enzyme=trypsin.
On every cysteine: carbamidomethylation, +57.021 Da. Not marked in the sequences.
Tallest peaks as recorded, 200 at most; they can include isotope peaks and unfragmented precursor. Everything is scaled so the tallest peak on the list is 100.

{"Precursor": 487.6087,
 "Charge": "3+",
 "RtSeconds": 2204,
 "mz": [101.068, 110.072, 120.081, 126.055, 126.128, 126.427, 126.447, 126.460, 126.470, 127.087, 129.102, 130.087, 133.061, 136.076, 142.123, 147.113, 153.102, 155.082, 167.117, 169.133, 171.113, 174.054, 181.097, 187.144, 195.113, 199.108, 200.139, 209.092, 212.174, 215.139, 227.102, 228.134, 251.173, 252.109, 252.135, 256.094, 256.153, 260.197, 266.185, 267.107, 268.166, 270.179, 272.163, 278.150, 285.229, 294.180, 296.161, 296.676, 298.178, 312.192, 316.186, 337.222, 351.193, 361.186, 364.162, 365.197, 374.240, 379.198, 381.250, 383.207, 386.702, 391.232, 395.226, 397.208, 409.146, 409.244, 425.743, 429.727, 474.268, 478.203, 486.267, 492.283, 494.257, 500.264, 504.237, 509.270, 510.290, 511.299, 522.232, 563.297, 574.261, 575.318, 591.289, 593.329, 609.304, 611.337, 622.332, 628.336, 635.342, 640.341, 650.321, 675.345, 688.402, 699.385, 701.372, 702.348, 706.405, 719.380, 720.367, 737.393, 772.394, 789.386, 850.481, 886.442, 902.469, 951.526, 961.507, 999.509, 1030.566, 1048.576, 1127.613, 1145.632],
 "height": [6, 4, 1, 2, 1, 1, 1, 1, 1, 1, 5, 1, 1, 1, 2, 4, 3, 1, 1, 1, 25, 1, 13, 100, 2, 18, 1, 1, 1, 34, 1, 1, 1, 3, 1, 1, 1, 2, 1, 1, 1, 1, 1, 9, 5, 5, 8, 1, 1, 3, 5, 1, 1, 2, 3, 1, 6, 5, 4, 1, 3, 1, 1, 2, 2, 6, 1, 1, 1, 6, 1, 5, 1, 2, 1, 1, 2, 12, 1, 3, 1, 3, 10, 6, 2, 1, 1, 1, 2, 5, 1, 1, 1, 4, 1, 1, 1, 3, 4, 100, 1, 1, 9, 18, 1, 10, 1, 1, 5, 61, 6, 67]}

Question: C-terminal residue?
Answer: K, that is, lysine.

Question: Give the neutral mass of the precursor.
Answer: (m/z − 1.00728) × 3 = 1459.804 Da.

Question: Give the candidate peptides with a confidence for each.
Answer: TLTPPTIPEHNLK
Confidence: 0.99

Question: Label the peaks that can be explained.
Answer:
110.072  imm(H)
129.102  y1-18
130.087  y1-17
147.113  y1
167.117  internal PP-28
171.113  internal TP-28
181.097  internal TP-18
187.144  a2
195.113  internal PP
199.108  internal TP
200.139  internal NL-28
209.092  internal PE-18
215.139  b2
227.102  internal PE
228.134  internal NL
252.109  internal HN
256.153  y4^2
260.197  y2
267.107  internal EH
278.150  internal TPP-18
294.180  internal LTP-18
296.161  internal TPP
298.178  b3-18
312.192  internal LTP
316.186  b3
364.162  internal PEH
374.240  y3
395.226  b4-18
397.208  internal TPPT
409.244  internal LTPP
425.743  y7^2
478.203  internal PEHN
492.283  b5-18
510.290  b5
511.299  y4
591.289  internal PEHNL
593.329  b6-18
611.337  b6
622.332  y5-18
635.342  internal PPTIPE
640.341  y5
675.345  internal PTIPEH
719.380  y6-18
720.367  y6-17
737.393  y6
850.481  y7
951.526  y8
1030.566  y9-18
1048.576  y9
1127.613  y10-18
1145.632  y10

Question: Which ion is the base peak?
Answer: At m/z 737.393 the ion is y6, which denotes the last 6 residues (PEHNLK), charge 1+.

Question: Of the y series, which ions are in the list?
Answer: y1, y2, y3, y4, y5, y6, y7, y8, y9 and y10.

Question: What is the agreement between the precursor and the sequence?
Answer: Error in ppm: +0.5 (calculated m/z 487.6084).